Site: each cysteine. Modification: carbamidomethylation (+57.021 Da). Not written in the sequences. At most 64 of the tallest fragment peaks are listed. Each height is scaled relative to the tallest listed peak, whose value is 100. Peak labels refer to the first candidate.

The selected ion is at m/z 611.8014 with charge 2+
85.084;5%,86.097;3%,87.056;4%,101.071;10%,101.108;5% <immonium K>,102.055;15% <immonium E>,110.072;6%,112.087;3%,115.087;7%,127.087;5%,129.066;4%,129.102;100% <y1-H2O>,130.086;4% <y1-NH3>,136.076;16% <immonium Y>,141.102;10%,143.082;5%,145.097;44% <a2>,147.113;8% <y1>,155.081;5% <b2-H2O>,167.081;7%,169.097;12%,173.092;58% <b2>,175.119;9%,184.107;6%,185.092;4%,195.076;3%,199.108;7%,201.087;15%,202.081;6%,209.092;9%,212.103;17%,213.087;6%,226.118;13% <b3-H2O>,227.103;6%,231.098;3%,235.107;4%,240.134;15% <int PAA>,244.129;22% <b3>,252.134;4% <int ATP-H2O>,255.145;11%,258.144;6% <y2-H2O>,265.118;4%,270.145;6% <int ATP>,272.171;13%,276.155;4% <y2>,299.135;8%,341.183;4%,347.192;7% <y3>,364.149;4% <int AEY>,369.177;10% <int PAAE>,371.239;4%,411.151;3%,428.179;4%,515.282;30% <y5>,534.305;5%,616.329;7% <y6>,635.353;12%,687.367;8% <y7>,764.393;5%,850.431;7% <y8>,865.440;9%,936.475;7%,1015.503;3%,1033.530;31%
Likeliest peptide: TAAEYATPAAEK (99%)
Elemental formula: C53H83N13O20
Backbone bonds with an ion: 9 of 11
Order not fixed by the main ion series: T1-A2, P8-A9
Likely co-fragmented peptide: KDPNSEKPATETYVPR, 3+, precursor 611.31. Ions: y1 175.12; y2 272.17; b3 341.18; y3 371.24; y4 534.31; y5 635.35; y6 764.39; y7 865.44; y8 936.48; y9 1033.53

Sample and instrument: Digestion protease: trypsin. Note that fragmentation was by HCD.